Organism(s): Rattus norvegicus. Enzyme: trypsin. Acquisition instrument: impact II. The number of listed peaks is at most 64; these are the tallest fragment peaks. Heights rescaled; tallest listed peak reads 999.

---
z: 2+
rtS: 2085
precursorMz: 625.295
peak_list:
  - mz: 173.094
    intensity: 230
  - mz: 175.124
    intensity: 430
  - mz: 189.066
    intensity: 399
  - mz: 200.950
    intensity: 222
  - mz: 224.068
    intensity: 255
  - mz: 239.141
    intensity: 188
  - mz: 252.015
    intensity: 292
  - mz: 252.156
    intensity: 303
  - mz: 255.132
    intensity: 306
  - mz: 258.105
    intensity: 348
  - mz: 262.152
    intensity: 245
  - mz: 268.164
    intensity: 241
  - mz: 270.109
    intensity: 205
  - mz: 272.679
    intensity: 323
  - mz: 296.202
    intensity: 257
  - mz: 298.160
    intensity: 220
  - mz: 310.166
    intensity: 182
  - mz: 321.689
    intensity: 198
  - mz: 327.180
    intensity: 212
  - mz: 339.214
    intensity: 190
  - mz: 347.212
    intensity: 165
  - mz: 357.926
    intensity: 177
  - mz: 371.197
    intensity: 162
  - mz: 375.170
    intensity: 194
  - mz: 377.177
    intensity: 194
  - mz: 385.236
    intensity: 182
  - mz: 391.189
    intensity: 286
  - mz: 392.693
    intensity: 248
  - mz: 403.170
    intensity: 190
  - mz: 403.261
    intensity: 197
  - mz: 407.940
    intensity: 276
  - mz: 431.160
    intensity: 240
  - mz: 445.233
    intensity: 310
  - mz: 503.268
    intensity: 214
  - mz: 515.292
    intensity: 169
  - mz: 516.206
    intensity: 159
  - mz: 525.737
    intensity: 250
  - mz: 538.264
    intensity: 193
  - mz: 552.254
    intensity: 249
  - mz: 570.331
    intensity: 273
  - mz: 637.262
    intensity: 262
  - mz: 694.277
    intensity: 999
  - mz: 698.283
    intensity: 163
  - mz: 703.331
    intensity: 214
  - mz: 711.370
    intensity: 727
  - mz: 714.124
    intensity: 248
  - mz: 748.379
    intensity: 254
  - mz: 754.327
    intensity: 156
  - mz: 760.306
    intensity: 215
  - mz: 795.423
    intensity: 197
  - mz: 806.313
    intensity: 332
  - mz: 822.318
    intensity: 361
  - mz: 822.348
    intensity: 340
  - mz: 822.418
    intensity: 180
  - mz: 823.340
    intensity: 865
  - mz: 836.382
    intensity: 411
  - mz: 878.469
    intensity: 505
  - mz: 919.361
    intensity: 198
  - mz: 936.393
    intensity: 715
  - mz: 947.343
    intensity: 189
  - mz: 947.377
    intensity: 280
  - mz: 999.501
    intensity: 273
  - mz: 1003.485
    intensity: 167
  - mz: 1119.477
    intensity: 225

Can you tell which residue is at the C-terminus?
Arginine, written R.

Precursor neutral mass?
Neutral mass: 1248.575 Da; formula: (m/z − 1.00728) × 2.

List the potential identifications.
LSLNQGMDESR
Reliability: firm

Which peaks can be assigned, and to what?
262.152 → y2
296.202 → b3-H2O
391.189 → y3
637.262 → y5
694.277 → y6
822.348 → y7
919.361 → y8-NH3
936.393 → y8
1119.477 → y10-NH3

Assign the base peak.
For m/z 694.277, the assignment is y6: the last 6 residues (GMDESR), charge 1+.

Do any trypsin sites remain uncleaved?
Missed cleavages: none.

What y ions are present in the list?
y2, y3, y5, y6, y7 and y8.